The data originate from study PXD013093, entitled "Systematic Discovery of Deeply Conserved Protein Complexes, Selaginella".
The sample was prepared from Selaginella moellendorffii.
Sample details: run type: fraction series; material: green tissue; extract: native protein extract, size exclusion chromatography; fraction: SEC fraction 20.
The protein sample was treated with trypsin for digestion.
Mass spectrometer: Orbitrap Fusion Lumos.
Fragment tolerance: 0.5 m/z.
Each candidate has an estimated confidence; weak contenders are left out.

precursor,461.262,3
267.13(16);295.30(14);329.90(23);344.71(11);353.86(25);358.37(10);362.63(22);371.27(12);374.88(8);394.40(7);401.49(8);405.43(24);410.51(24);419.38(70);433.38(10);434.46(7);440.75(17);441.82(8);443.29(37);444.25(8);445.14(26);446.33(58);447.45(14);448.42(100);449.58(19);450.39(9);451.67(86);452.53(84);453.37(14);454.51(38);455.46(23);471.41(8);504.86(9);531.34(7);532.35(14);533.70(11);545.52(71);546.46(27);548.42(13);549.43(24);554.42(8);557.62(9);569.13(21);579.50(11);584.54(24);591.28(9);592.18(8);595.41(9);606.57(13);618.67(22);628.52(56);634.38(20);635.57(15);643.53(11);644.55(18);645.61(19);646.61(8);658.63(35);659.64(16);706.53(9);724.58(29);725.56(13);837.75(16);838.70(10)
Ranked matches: {"AVHSVTELVEAVK": "99%"}
Backbone bonds with an ion: 9 of 12
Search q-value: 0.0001
Annotated peaks: 329.90: y6²⁺, 394.40: y7²⁺, 419.38: b8²⁺, 445.14: y8²⁺, 446.33: y4, 447.45: y4 M+1, 533.70: b10²⁺, 545.52: y5, 546.46: y5 M+1, 569.13: b11²⁺, 595.41: b6, 606.57: y11²⁺, 618.67: b12²⁺, 658.63: y6, 659.64: y6 M+1, 724.58: b7, 725.56: b7 M+1, 837.75: b8, 838.70: b8 M+1